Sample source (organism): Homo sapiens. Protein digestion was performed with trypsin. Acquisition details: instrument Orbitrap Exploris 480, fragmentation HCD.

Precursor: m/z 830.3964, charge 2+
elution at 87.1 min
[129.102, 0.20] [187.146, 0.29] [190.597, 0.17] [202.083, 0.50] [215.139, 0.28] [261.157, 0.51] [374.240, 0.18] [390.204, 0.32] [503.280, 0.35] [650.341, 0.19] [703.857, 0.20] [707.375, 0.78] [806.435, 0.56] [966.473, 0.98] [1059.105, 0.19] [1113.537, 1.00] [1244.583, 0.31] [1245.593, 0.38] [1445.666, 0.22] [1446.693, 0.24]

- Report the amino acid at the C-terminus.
  Residue: lysine (K).

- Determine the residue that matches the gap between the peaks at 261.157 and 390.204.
  The difference is 129.047, which corresponds to glutamate (E), residue mass 129.043.

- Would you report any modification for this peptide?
  Yes, this peptide carries carbamidomethylation on C7.

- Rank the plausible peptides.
  ITSNMFC[+57.0215]VGFLEGGK (confidence 0.90)

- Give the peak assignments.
  129.102 → y1-18
187.146 → a2
202.083 → SN internal
215.139 → b2
261.157 → y3
390.204 → y4
503.280 → y5
650.341 → y6
707.375 → y7
806.435 → y8
966.473 → y9
1113.537 → y10
1244.583 → y11
1245.593 → y11 13C
1445.666 → y13

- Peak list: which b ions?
  b2.

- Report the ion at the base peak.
  The ion y10 gives the peak at m/z 1113.537; it corresponds to the last 10 residues (FCVGFLEGGK), charge 1+.

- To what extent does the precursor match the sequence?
  The calculated m/z comes out at 830.3971, for an error of -0.8 ppm.

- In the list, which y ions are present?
  y3, y4, y5, y6, y7, y8, y9, y10, y11 and y13.